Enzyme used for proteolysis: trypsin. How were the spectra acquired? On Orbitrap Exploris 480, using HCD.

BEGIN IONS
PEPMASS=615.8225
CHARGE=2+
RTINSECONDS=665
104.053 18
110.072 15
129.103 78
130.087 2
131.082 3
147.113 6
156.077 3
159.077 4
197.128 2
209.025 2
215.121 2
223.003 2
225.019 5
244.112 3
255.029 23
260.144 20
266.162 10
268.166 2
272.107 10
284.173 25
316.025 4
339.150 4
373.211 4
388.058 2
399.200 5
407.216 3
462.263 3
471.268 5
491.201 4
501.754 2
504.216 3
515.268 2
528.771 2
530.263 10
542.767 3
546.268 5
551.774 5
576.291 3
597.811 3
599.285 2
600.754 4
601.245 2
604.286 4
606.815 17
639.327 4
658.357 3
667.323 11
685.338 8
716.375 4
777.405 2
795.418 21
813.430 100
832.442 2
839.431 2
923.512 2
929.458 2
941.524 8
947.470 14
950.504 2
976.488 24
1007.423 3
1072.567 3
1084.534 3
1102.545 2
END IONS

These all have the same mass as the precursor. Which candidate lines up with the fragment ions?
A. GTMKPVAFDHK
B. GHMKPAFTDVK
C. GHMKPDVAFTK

A. For the b and y ions, the match counts are 16 for A, 5 for B and 4 for C.

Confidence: 99%
Annotated peaks: {"immonium M": 104.053, "immonium H": 110.072, "y1-H2O": 129.103, "y1-NH3": 130.087, "a2": 131.082, "y1": 147.113, "b2": 159.077, "internal-PV": 197.128, "internal-MK": 260.144, "y2-H2O": 266.162, "internal-PVA": 268.166, "b3-H2O": 272.107, "y2": 284.173, "y3": 399.200, "y7++": 407.216, "y8-H2O++": 462.263, "y8++": 471.268, "b5": 515.268, "internal-PVAFD": 530.263, "b10++": 542.767, "y4": 546.268, "precursor-H2O++": 606.815, "internal-PVAFDH": 667.323, "y6": 716.375, "y7-H2O": 795.418, "y7": 813.430, "b8": 832.442, "y8-H2O": 923.512, "b9-H2O": 929.458, "y8": 941.524, "b9": 947.470, "y9": 1072.567, "b10": 1084.534}